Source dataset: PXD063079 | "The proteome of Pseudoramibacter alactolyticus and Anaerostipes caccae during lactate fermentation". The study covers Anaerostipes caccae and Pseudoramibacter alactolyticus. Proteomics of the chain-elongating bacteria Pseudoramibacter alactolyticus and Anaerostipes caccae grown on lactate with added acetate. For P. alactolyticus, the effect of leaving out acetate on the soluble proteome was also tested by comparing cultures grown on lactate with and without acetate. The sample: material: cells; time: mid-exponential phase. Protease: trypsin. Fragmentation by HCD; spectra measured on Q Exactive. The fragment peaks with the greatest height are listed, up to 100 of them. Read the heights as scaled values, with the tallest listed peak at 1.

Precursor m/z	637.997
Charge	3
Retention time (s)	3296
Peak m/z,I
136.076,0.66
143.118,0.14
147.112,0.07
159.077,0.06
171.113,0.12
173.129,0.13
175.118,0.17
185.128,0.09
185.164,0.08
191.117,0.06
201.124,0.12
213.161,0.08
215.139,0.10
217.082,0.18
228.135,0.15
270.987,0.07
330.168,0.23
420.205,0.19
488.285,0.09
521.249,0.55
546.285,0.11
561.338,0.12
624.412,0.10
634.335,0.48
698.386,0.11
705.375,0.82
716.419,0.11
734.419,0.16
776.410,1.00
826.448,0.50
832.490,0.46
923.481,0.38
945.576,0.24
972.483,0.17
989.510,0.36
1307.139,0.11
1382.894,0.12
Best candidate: AGVDKGLGQYFAALTNMR
Certainty: 99%
Chemical formula: C84H134N24O25S | Calculated mass: 1910.9673 Da | Cleavages seen: 10 of 17 | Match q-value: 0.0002 | Protein match: GMP synthase [glutamine-hydrolyzing] (guaA, B0MFA5) | Location: 426-443 | Taxon: Anaerostipes caccae | Neutral mass: 1910.969 Da | Order not shown by the fragments: A1-V3, D4-G8, N16-M17
Peak identities:
175.118,y(1) +R
420.205,y(3) +NM
521.249,y(4) +T
634.335,y(5) +L
705.375,y(6) +A
776.410,y(7) +A
923.481,y(8) +F
228.135,b(3) +AGV
698.386,b(8)
826.448,b(9) +Q
989.510,b(10) +Y
972.483,b(10)-NH3
143.118,int. GL-CO
171.113,int. GL
185.128,int. AL
215.139,int. LT
136.076,Imm-Y